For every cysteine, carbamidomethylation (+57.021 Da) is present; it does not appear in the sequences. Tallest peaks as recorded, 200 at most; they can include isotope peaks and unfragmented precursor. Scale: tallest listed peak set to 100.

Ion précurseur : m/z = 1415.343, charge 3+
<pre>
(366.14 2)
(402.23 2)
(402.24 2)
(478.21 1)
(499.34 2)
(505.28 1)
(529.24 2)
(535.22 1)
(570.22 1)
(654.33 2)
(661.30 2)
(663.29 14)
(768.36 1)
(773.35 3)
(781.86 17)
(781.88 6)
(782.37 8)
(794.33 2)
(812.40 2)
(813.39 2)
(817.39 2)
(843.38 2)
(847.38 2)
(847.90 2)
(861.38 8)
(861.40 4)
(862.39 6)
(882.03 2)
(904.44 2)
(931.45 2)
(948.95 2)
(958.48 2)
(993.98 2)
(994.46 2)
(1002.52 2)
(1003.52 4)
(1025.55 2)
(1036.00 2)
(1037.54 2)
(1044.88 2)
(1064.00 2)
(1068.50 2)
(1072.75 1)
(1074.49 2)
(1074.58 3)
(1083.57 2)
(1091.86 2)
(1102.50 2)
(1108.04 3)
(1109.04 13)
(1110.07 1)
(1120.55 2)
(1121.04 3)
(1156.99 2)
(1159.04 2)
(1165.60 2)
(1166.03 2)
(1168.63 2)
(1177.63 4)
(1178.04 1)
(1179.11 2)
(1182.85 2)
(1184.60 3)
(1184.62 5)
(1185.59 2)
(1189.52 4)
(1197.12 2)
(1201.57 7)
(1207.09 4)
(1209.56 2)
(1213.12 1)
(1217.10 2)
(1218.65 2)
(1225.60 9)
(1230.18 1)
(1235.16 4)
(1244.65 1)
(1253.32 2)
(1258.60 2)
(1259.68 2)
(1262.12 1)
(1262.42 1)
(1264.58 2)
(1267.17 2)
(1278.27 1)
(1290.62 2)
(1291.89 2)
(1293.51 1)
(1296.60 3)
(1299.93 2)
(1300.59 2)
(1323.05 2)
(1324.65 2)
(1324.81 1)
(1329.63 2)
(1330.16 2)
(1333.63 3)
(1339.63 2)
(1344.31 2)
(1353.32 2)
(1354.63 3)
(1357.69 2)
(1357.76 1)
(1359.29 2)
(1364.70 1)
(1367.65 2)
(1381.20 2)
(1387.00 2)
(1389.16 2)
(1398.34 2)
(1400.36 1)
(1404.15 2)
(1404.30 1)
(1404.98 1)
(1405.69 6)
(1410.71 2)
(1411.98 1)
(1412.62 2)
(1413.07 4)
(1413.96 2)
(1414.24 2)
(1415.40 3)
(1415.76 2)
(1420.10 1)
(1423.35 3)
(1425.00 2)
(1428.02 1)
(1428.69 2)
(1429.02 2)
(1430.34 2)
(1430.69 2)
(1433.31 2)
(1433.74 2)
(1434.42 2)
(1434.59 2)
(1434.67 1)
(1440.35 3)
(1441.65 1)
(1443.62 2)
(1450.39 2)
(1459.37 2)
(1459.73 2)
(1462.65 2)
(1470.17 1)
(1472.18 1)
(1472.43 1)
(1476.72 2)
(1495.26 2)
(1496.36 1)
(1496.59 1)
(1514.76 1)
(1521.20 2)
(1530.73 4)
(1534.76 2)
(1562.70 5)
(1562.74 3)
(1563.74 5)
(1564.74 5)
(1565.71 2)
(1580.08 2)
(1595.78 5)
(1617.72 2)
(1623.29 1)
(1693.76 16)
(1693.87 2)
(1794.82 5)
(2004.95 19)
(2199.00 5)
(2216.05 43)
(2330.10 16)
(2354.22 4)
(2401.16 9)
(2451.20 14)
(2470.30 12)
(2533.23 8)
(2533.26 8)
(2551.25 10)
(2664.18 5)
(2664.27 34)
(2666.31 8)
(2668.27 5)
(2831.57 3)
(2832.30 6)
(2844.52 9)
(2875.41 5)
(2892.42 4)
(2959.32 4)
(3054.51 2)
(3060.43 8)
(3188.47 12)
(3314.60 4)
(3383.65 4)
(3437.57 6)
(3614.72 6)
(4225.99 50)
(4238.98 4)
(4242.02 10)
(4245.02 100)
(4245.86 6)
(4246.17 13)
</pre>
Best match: YQWGQPTPLITQSDDIANPNPITMPLYN(deam)GNNSWNSPAK 0.85
PTMs: deamidation on N28; Molecular formula: C189H279N49O61S; Neutral mass: 4243.007 Da; Order taken from the database: Y1-W3, P6-T7, P8-I10, Q12-I16, P19-N20, P21-I22, P25-L26, G29-N34, S35-K38
Identified fragments: y4 = 402.23, y10 = 1074.49, y11 = 1189.52, y14 = 1562.74, y14²⁺ = 781.86, y15 = 1693.76, y15²⁺ = 847.38, y16 = 1794.82, y18 = 2004.95, y20 = 2216.05, y21 = 2330.10, y22 = 2401.16, y27 = 2959.32, y28 = 3060.43, y28²⁺ = 1530.73, y31 = 3383.65, b3 = 478.21, b4 = 535.22, b5 = 663.29, b7 = 861.38, b10 = 1184.60, b23 = 2551.25, b26 = 2892.42, y10-NH3²⁺ = 529.24, y14-NH3²⁺ = 773.35, y18-H2O²⁺ = 993.98, y18-NH3²⁺ = 994.46, y20-NH3 = 2199.00, b7-H2O = 843.38, b23-H2O = 2533.23, b24-H2O = 2664.27, b26-NH3 = 2875.41, b31-H2O = 3437.57, internal PNPITM = 654.33, b7+i = 862.39, y14+i = 1563.74, y14+2i = 1564.74

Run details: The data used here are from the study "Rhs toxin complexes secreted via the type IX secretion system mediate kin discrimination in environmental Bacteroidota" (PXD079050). Taxon: Chryseobacterium nematophagum. Recorded for this sample: material: culture supernatant (secreted proteins); genotype: wild type; time: overnight culture; extract: TCA precipitation. For digestion, trypsin was used. The instrument in this experiment was timsTOF HT.